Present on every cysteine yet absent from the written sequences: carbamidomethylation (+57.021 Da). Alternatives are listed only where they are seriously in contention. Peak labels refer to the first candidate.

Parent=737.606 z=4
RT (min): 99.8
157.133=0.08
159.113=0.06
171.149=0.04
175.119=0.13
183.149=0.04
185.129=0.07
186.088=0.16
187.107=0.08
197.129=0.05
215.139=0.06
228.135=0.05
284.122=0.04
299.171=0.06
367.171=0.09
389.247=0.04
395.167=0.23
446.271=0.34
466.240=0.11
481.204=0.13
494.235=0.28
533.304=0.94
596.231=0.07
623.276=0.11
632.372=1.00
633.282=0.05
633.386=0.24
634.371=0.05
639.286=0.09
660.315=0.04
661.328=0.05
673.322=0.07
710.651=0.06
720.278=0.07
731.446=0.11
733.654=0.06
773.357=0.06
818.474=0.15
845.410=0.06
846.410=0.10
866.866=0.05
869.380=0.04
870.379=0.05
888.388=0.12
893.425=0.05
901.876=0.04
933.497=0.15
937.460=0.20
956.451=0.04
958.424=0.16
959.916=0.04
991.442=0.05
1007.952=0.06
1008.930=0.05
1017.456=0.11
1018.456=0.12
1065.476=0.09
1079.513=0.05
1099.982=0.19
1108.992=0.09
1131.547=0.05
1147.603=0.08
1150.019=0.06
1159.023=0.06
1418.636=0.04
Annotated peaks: [(157.133, "a(2)"), (159.113, "internal SV-28"), (175.119, "y(1)"), (185.129, "b(2)"), (187.107, "internal SV"), (197.129, "internal TL-18"), (215.139, "internal TL"), (389.247, "y(3)"), (446.271, "y(4)"), (533.304, "y(5)"), (632.372, "y(6)"), (639.286, "b(18)^3"), (710.651, "b(20)^3"), (731.446, "y(7)"), (773.357, "b(8)"), (818.474, "y(8)"), (870.379, "b(9)-18"), (888.388, "b(9)"), (933.497, "y(9)"), (958.424, "b(18)^2"), (1007.952, "b(19)^2"), (1017.456, "b(10)-18"), (1018.456, "b(10)-18 isotope"), (1065.476, "b(20)^2"), (1079.513, "y(20)-17^2"), (1099.982, "b(21)-18^2"), (1108.992, "b(21)^2"), (1147.603, "y(11)"), (1150.019, "b(22)-17^2"), (1418.636, "b(13)")]
Possible identities: {"LAGECGGKN(+0.98)FHFVHSSADVDSVVSGTLR": "90%"}
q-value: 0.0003
Order taken from the database: L1-A2, G3-K8, F10-V13, H14-A17, T26-L27

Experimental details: The sample was obtained from Rattus norvegicus. Recorded for this sample: strain: Sprague-Dawley; material: liver; treatment: disulfiram; dose: 100 mg/kg body weight; medium: standard diet; time: 12 weeks. Peptides were generated by digestion with trypsin. Instrument: Q Exactive (fragmentation by HCD).